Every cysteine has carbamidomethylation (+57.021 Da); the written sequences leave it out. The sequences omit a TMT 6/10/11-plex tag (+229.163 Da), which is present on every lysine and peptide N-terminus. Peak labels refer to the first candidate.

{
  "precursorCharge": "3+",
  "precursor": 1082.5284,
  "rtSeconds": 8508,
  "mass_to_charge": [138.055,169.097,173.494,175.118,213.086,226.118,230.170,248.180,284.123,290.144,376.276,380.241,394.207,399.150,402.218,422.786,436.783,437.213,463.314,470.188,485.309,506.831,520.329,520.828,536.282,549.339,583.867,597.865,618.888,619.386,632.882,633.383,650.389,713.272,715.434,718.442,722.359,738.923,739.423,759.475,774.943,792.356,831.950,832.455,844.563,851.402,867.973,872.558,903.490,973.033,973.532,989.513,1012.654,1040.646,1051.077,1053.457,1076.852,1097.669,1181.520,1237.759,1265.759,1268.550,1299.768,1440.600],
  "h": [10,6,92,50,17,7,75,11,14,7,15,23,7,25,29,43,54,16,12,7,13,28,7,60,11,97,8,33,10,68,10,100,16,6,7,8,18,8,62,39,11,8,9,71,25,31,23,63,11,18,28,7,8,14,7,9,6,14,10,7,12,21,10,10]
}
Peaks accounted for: 175.118: y1 | 290.144: y2 | 437.213: y3 | 536.282: y4 | 722.359: y5 | 851.402: y6 | 1053.457: y8 | 1181.520: y10 | 1268.550: y11 | 1440.600: y13 | 402.218: b2 | 759.475: b3 | 380.241: b3²⁺ | 872.558: b4 | 436.783: b4²⁺ | 485.309: b5²⁺ | 1040.646: b6 | 520.828: b6²⁺ | 1097.669: b7 | 549.339: b7²⁺ | 597.865: b8²⁺ | 1265.759: b9 | 633.383: b9²⁺ | 739.423: b11²⁺ | 774.943: b12²⁺ | 832.455: b13²⁺ | 867.973: b14²⁺ | 903.490: b15²⁺ | 989.513: b17²⁺ | 844.563: a4 | 1012.654: a6 | 1237.759: a9 | 1076.852: precursor-NH3³⁺ | 169.097: internal PA | 213.086: internal PD | 226.118: internal PAG | 284.123: internal APD | 394.207: internal PAGPA | 399.150: internal PDAD | 470.188: internal PDADA | 230.170: intact tag
Proposed peptide: GN[+0.9840]KIPAGPAPDADAAGDSGASDEWVFDR - 0.95
Mods: deamidation on N2; Elemental formula: C135[13C]8H215N35[15N]2O49; Calculated mass: 3244.5678 Da; Precursor mass error: -1.4 ppm; Cleavages seen: 22 of 27; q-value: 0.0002; Precursor neutral mass: 3244.563 Da

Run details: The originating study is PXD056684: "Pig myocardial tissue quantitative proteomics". Biological source: Sus scrofa domesticus. Sample conditions: strain: Large White; material: myocardial tissue. The peptides result from digestion with trypsin. MS instrument: Orbitrap Fusion | fragmentation: HCD.